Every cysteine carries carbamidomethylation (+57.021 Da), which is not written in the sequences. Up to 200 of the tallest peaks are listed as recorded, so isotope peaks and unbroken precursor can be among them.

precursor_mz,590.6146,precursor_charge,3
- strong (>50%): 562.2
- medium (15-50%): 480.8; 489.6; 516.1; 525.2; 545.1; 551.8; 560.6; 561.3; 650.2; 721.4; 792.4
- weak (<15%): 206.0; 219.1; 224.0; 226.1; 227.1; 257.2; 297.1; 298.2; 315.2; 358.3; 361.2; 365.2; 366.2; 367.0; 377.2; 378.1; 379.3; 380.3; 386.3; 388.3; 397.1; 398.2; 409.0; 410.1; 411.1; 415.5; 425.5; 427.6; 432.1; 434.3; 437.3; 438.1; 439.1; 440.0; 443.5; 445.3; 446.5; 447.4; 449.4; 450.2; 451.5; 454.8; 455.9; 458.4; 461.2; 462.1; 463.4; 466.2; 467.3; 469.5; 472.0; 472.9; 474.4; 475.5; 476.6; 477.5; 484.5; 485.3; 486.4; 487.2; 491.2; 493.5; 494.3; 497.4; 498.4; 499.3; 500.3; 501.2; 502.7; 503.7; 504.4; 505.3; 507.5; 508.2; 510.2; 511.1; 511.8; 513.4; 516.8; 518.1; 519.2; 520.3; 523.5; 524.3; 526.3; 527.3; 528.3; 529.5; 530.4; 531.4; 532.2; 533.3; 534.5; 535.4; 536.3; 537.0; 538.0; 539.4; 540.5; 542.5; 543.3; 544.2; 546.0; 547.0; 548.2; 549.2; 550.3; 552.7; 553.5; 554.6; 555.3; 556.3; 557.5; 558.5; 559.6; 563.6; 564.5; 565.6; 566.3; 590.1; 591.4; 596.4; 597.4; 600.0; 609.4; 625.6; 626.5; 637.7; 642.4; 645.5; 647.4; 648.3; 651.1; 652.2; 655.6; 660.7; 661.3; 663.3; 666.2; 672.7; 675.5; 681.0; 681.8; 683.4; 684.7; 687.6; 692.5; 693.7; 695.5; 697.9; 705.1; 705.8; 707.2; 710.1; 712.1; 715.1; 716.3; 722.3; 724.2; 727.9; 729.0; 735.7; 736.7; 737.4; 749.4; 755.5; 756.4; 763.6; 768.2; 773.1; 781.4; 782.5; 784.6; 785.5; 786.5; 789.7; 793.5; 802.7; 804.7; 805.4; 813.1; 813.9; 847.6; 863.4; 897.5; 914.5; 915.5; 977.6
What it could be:
1) TGSQHGPQNAAAAT(+27.99)FQR: 30%
Matched peaks: 450.2 (y3), 489.6 (y9(2+) or b10(2+)), 525.2 (b11(2+)), 551.8 (b12-H2O(2+)), 560.6 (b12(2+)), 562.2 (y4-NH3), 596.4 (b13(2+)), 650.2 (y5), 651.1 (y5 iso1), 721.4 (y6), 722.3 (y6 iso1), 792.4 (y7), 863.4 (y8)

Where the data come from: This one is from Rattus norvegicus. Affinity purification from solubilized rat brain membranes; SDS-PAGE, silver stain, lanes cut in two, in-gel trypsin digestion; nano-LC C18 reversed phase, Orbitrap Elite, positive ESI, CID top-10 data-dependent acquisition. Conditions of this sample: material: brain membranes; extract: affinity purified protein complexes, in-gel tryptic digest. enzyme=trypsin. Analysis was carried out on LTQ Orbitrap Elite. Fragment masses are of low resolution, good to about 0.5 m/z.